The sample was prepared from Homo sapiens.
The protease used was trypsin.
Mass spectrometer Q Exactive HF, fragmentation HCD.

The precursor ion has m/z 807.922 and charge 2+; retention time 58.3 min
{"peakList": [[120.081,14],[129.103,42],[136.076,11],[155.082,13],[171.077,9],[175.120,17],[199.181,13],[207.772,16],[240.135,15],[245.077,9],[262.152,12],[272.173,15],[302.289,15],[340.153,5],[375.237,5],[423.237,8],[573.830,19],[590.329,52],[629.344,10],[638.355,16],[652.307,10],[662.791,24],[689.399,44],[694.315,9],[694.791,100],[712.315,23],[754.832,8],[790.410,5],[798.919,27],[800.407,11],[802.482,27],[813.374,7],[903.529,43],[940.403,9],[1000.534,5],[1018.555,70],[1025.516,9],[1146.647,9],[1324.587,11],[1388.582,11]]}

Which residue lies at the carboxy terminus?
Arginine, symbol R.

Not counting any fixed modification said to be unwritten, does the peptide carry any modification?
Yes. Present: cyclisation to pyroglutamate on the N-terminus.

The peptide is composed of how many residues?
Residues: 14.

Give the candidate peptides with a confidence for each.
(-17.03)-QLDEKDTLVSQLSR
How sure: confident

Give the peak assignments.
175.120 -> y1+ | 245.077 -> internal DE | 262.152 -> y2+ | 340.153 -> b3+ | 375.237 -> y3+ | 573.830 -> y10++ | 590.329 -> y5+ | 629.344 -> y11-H2O++ | 638.355 -> y11++ | 689.399 -> y6+ | 694.315 -> b6-H2O+ | 712.315 -> b6+ | 798.919 -> prec-H2O++ | 802.482 -> y7+ | 813.374 -> b7+ | 903.529 -> y8+ | 1000.534 -> y9-H2O+ | 1018.555 -> y9+ | 1025.516 -> b9+ | 1146.647 -> y10+
Probably co-isolated: IIPGFM(+15.99)C(+57.02)QGGDFTR [z=2] - 423.237 -> y3+ | 652.307 -> y6+ | 940.403 -> y8+ | 1388.582 -> y12+